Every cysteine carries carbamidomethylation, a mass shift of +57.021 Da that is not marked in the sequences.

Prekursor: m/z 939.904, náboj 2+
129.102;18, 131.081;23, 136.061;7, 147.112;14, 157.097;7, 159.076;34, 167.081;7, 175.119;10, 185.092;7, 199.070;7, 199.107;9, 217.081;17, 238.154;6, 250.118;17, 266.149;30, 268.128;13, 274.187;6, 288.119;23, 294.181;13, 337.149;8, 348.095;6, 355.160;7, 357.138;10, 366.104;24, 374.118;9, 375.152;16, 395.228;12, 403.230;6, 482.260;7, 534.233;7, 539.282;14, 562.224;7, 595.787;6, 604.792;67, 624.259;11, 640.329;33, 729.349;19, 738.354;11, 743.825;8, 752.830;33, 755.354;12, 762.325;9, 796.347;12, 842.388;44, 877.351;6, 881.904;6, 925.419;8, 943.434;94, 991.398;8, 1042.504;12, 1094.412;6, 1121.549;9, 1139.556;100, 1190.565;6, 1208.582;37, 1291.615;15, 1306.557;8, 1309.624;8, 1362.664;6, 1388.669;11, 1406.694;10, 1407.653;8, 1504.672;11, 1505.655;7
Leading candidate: SAESPTS[+79.9663]PVTSDTGSTFK (99%)
Modifications: phosphorylation on S7; Intensity explained: 73%; Backbone bonds with an ion: 15 of 17; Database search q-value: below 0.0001; Residues the ladder does not order: S1-A2, P5-T6
Fragment ions: {"y1-H2O": 129.102, "a2": 131.081, "y1": 147.112, "int. SP-CO": 157.097, "b2": 159.076, "int. SP-H2O": 167.081, "int. SP": 185.092, "int. ES-H2O": 199.070, "int. PT": 199.107, "int. ES": 217.081, "b3": 288.119, "y2": 294.181, "int. PTS[+79.9663]-H2O": 348.095, "b4-H2O": 357.138, "int. PTS[+79.9663]": 366.104, "b4": 375.152, "y3": 395.228, "y4": 482.260, "y5": 539.282, "int. PTS[+79.9663]PV": 562.224, "y12-H3PO4²⁺": 604.792, "y6": 640.329, "y14-H2O²⁺": 743.825, "y14²⁺": 752.830, "y7": 755.354, "y15²⁺": 796.347, "y8": 842.388, "y9-H2O": 925.419, "y9": 943.434, "y10": 1042.504, "y11-H2O": 1121.549, "y11": 1139.556, "y12-H3PO4": 1208.582, "y12": 1306.557, "y13-H3PO4": 1309.624}

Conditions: The study's record names Macaca mulatta and Rattus norvegicus. Digestion was done with trypsin. Analysis was carried out on Q Exactive.